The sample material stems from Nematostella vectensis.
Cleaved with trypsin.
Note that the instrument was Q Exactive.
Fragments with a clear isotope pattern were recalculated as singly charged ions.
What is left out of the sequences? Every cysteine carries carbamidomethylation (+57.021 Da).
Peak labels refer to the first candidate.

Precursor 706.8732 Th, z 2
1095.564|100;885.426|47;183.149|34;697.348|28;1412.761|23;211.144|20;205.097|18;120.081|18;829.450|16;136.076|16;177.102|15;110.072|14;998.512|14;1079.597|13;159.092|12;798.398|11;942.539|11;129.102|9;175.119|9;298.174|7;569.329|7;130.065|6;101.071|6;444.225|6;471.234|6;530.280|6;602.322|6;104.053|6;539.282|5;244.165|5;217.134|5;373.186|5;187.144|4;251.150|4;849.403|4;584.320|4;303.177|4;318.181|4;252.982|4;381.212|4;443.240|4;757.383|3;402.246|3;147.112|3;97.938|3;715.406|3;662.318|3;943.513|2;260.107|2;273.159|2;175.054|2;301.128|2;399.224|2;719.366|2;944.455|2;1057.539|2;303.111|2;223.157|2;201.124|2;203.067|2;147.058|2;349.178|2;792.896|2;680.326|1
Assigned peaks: 175.119 is y1+ | 697.348 is y5+ | 798.398 is y6+ | 885.426 is y7+ | 998.512 is y8+ | 1095.564 is y9+ | 205.097 is b2+ | 318.181 is b3+ | 680.326 is y5-NH3+ | 539.282 is y9-H2O++ | 177.102 is a2+ | 183.149 is int(IP-CO) | 201.124 is int(LS) | 211.144 is int(IP) | 298.174 is int(PLS) | 399.224 is int(PLST) | 104.053 is Imm-M | 120.081 is Imm-F
Best match: GFIPLSTPFFMR
Confidence: 99%
Modifications: none
Chemical formula: C69H101N15O15S
Theoretical neutral mass: 1411.7322 Da
Precursor error: -0.3 ppm
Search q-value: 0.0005
Protein: serine--tRNA ligase (NEMVEDRAFT_v1g239510, A7RN37)
Position in protein: 219-230
Species: Nematostella vectensis
Measured neutral mass: 1411.732 Da